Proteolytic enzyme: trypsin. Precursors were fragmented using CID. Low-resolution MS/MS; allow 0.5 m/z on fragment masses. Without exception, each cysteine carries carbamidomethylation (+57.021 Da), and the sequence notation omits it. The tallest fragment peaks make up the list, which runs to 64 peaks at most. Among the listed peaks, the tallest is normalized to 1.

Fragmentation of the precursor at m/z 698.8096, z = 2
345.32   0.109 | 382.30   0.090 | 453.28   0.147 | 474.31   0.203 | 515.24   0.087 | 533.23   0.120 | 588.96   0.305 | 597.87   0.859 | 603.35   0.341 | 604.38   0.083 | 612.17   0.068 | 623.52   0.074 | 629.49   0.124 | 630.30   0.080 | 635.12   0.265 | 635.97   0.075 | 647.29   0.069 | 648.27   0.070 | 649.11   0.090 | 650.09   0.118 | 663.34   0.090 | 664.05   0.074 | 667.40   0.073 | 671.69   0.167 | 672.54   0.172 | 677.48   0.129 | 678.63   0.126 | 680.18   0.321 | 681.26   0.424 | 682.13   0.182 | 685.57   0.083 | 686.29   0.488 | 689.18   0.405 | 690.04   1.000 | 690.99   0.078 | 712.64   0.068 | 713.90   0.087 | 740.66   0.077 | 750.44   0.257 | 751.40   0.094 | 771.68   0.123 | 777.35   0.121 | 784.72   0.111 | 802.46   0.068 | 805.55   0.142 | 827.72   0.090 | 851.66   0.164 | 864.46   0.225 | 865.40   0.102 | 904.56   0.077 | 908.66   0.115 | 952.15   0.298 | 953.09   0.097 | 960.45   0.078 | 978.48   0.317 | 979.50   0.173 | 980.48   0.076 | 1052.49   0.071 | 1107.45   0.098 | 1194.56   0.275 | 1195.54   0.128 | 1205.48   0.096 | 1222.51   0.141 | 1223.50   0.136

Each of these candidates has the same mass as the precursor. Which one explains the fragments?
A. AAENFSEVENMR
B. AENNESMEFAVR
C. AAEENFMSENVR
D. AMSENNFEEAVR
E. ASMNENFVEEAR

The answer is D. Compare the matched b and y ions: 6 for A, 4 for B, 4 for C, 14 for D and 8 for E.

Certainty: 99%
Peak identities:
- 345.32: y3
- 474.31: y4
- 515.24: b5-18
- 533.23: b5
- 588.96: y10-18^2+
- 597.87: y10^2+
- 603.35: y5
- 604.38: y5 isotope
- 647.29: b6
- 663.34: y11^2+
- 690.04: precursor-18^2+
- 750.44: y6
- 751.40: y6 isotope
- 777.35: b7-17
- 864.46: y7
- 865.40: y7 isotope
- 960.45: y8-18
- 978.48: y8
- 979.50: y8 isotope
- 1052.49: b9
- 1107.45: y9
- 1194.56: y10
- 1195.54: y10 isotope
- 1205.48: b11-17
- 1222.51: b11
- 1223.50: b11 isotope